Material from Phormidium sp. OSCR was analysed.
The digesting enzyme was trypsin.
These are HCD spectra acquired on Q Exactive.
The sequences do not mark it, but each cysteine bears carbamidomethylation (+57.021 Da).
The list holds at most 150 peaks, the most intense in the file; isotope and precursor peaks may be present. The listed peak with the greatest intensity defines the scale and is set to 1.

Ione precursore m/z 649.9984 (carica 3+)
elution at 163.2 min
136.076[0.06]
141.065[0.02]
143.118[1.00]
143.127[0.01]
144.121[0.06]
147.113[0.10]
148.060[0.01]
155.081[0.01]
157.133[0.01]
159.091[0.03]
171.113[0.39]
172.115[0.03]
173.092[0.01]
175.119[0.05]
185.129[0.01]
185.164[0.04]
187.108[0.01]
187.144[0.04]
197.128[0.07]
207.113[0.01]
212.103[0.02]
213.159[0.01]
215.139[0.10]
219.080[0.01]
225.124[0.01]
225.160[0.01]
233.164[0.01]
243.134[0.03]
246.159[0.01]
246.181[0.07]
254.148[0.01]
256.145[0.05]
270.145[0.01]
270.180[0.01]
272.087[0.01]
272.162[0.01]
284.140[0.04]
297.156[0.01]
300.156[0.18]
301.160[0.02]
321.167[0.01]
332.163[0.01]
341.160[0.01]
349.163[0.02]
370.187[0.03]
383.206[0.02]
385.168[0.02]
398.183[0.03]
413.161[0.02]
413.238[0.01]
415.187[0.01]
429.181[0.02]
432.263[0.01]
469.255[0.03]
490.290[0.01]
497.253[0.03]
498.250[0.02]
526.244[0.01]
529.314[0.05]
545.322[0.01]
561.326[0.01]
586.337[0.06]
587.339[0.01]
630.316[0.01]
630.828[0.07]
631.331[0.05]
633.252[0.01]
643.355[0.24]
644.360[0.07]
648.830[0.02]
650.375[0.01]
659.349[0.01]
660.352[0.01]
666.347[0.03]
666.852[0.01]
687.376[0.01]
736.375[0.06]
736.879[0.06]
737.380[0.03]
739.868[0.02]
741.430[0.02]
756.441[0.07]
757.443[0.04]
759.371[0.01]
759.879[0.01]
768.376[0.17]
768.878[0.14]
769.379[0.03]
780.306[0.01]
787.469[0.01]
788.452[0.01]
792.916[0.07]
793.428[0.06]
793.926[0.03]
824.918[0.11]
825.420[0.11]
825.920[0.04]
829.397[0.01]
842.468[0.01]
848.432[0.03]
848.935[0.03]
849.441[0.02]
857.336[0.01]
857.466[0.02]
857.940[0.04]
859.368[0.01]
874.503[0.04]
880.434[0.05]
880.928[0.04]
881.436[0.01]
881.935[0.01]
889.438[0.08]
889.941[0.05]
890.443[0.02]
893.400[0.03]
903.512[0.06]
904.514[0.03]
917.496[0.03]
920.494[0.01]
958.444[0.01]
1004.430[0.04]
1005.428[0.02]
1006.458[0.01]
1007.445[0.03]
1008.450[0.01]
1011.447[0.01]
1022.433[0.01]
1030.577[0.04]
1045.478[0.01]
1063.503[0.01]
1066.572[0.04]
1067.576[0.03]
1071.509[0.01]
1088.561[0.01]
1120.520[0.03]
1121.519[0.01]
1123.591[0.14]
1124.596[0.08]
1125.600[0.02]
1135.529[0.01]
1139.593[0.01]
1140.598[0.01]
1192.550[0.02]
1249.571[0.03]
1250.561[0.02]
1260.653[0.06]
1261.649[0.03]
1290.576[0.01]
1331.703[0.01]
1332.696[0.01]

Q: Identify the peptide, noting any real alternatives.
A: LEIGM(ox)AHGYFIGNPWVK
Match confidence: very likely, 85%
Other contenders: LEIGM(ox)AHGYFGINPWVK (long shot, 5%)
The order of two neighbouring residues is in doubt.

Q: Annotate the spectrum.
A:
immonium Y	136.076
y1	147.113
immonium W	159.091
a2	215.139
b2-H2O	225.124
b2	243.134
y2	246.181
int(EIG)	300.156
int(EIG) 13C	301.160
int(PWV)	383.206
int(NPW)	398.183
int(GM(ox)AH)	413.161
b4	413.238
y3	432.263
int(NPWV)	497.253
y4	529.314
y5	643.355
y5 13C	644.360
y11++	659.349
b7	768.376
b7 13C	769.379
y9	1123.591
y9 13C	1124.596
y9 13C2	1125.600
b10	1135.529